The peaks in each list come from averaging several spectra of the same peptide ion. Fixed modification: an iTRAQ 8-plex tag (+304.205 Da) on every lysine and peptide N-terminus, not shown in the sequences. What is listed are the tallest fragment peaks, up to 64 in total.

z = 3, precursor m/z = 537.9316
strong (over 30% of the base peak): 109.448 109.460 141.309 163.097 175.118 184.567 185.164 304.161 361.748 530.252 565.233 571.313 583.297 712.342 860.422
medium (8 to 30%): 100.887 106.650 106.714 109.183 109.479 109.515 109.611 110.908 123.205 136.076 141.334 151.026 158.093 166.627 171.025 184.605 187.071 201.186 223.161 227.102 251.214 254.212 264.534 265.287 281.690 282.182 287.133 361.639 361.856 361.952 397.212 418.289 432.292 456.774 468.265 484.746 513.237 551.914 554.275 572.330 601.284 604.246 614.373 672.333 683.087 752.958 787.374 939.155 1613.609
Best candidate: YDEIDAAPEER
Confidence in the match: 99%
PTMs: only the fixed ones | Formula: C62[13C]7H106N17[15N]O26 | Intensity explained: 26% | Protein: Elongation factor Tu, chloroplastic (TUFA, P17745) | Location: 114-124
Assignments:
y1 175.12
b2 583.30
y4 530.25
y2 304.16
b3 712.34
immonium Y 136.08
y1-17 158.09
y6 672.33
b1 468.27
y7 787.37
y5 601.28
y2-17 287.13
y4-17 513.24

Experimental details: Taxonomy: Arabidopsis thaliana. Ions fragmented via HCD.